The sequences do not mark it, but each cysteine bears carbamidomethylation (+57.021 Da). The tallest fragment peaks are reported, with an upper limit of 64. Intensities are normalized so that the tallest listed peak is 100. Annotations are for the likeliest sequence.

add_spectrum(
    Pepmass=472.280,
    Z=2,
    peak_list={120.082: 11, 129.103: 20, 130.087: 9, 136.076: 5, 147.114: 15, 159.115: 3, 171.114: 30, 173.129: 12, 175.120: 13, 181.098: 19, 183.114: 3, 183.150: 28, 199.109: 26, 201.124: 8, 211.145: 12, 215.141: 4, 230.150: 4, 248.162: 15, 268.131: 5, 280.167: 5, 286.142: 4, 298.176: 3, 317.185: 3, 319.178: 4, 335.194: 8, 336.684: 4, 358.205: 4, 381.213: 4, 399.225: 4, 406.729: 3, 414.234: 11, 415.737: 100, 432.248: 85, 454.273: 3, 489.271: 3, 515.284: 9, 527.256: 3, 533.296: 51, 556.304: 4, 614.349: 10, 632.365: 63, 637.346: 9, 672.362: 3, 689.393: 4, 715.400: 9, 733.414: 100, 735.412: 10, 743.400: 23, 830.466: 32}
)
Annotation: 147.114 y1, 248.162 y2, 335.194 y3, 432.248 y4, 533.296 y5, 632.365 y6, 733.414 y7, 830.466 y8, 415.737 y8²⁺, 211.145 b2, 129.103 y1-H2O, 130.087 y1-NH3, 230.150 y2-H2O, 317.185 y3-H2O, 414.234 y4-H2O, 515.284 y5-H2O, 614.349 y6-H2O, 715.400 y7-H2O, 358.205 y7-H2O²⁺, 406.729 y8-H2O²⁺, 183.150 a2, 171.114 int PT-CO, 173.129 int TV-CO, 181.098 int PT-H2O, 183.114 int TV-H2O, 199.109 int PT, 201.124 int TV, 268.131 int TPS-H2O, 280.167 int PTV-H2O, 286.142 int TPS, 298.176 int PTV, 399.225 int PTVT
Ranked matches: {"LPTVTPSTK": "99%"}
Formula: C42H74N10O14
Monoisotopic mass: 942.5386 Da
Bonds covered: 8 of 8
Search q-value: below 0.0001
Order taken from the database: none

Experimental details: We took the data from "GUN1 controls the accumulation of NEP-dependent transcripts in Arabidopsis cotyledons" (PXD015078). organism=Arabidopsis thaliana. Conditions of this sample: strain: Col-0; genotype: wild type; material: seedlings (cotyledons); treatment: lincomycin; time: 6 days after sowing; extract: soluble protein fraction. The sample was digested using trypsin. The instrument used was Q Exactive.